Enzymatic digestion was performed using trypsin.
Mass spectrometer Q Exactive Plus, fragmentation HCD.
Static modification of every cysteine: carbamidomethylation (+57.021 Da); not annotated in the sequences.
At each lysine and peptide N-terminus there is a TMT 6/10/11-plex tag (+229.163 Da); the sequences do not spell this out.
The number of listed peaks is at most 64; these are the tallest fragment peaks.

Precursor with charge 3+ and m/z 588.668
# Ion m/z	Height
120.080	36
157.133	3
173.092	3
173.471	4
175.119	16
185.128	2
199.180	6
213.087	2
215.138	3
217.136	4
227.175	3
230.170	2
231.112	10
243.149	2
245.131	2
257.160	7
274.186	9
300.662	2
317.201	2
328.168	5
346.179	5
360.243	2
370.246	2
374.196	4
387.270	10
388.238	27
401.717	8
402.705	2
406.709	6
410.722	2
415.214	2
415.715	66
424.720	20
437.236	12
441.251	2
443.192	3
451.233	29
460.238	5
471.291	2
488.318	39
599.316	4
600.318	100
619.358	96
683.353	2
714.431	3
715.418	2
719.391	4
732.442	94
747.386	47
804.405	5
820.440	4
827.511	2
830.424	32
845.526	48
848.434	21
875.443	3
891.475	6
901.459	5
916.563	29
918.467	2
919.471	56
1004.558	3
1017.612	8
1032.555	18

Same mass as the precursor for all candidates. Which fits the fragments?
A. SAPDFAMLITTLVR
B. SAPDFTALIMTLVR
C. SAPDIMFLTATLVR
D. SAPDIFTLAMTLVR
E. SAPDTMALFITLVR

B.

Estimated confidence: 99%
Labelled peaks: F immonium = 120.08, int AL-CO = 157.13, int TA = 173.09, y1 = 175.12, int AL = 185.13, int LI-CO = 199.18, int PD = 213.09, int TL = 215.14, int IM-CO = 217.14, int LI = 227.18, cleaved tag = 230.17, int IM = 245.13, y2-NH3 = 257.16, y2 = 274.19, b1 = 317.20, int IMT-H2O = 328.17, int IMT = 346.18, a2 = 360.24, y3-NH3 = 370.25, y3 = 387.27, b2 = 388.24, y4-NH3 = 471.29, y4 = 488.32, b4 = 600.32, y5 = 619.36, y6-H2O = 714.43, y6-NH3 = 715.42, a5 = 719.39, y6 = 732.44, b5 = 747.39, a6 = 820.44, y7-H2O = 827.51, b6-H2O = 830.42, y7 = 845.53, b6 = 848.43, a7 = 891.48, b7-H2O = 901.46, y8 = 916.56, b7 = 919.47, a8 = 1004.56, y9 = 1017.61, b8 = 1032.56